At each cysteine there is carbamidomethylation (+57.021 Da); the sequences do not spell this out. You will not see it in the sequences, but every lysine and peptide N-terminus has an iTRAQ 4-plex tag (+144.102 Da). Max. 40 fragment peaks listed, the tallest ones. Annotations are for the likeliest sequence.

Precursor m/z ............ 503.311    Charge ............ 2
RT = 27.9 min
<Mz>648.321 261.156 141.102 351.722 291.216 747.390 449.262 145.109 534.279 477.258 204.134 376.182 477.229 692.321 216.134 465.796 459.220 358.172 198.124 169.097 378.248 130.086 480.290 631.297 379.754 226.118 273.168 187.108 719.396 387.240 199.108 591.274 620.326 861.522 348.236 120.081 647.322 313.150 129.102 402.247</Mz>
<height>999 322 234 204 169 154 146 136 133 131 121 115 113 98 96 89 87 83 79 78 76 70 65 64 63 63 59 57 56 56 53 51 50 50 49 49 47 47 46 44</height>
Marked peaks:
y1 +K	291.216
whole tag	145.109
What it could be:
- TVEGALK | 60%
- something else | 40%

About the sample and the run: The specimen is from Homo sapiens. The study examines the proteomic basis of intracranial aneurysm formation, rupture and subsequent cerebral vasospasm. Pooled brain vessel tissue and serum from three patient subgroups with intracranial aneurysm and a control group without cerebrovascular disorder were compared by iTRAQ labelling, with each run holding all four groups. Pooled tissue disrupted in liquid nitrogen, lysed in 0.5% SDS/100 mM TEAB, BCA assay; serum pooled and depleted with MARS-14 column; iTRAQ labelling; LC-MS/MS on LTQ Orbitrap. Sample conditions: material: brain vessel tissue; groups in itraq mix: control and three intracranial aneurysm subgroups (pooled). Protease used: trypsin. Acquired on LTQ Orbitrap with HCD.